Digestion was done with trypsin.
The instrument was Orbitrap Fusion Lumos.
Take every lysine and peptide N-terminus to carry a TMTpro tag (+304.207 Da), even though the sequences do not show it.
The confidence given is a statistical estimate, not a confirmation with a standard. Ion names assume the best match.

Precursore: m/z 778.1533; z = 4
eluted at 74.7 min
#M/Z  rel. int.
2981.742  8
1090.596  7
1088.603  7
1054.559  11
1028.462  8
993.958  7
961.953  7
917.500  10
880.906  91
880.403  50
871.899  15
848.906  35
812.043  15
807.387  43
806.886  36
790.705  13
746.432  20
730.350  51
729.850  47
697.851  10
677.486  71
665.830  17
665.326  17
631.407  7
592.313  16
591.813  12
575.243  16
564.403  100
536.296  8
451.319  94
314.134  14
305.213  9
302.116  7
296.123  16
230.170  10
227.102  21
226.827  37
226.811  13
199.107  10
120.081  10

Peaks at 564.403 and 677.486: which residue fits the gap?
The gap amounts to 113.083; the matching residue is leucine or isoleucine (L/I) at residue mass 113.084.

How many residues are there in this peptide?
Number of residues: 22.

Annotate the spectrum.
{"y1 +K": 451.319, "y2 +L": 564.403, "y3 +L": 677.486, "b3 +NIV": 631.407, "b4 +D": 746.432, "b6 +GN": 917.500, "b7 +H": 1054.559, "b8++ +Q": 591.813, "b9++ +M[Oxidation]": 665.326, "b10++ +E": 729.850, "b12++ +PG": 806.886, "b13++ +M[Oxidation]": 880.403, "b13-NH3++": 871.899, "b16-NH3++": 1028.462, "internal EP-CO": 199.107, "internal EP": 227.102, "internal PES-H2O": 296.123, "internal PGM[Oxidation]": 302.116, "internal PES": 314.134, "internal PESFN": 575.243, "Imm-F": 120.081, "whole tag": 305.213, "b8++ isotope": 592.313, "b9++ isotope": 665.830, "b10++ isotope": 730.350, "b12++ isotope": 807.387, "b13++ isotope": 880.906}

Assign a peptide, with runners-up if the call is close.
NIVDGNHQM[Oxidation]EPGM[Oxidation]PESFNVLLK
Reliability: secure, 99%

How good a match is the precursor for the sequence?
We calculate m/z 778.1540, so the error is -0.9 ppm.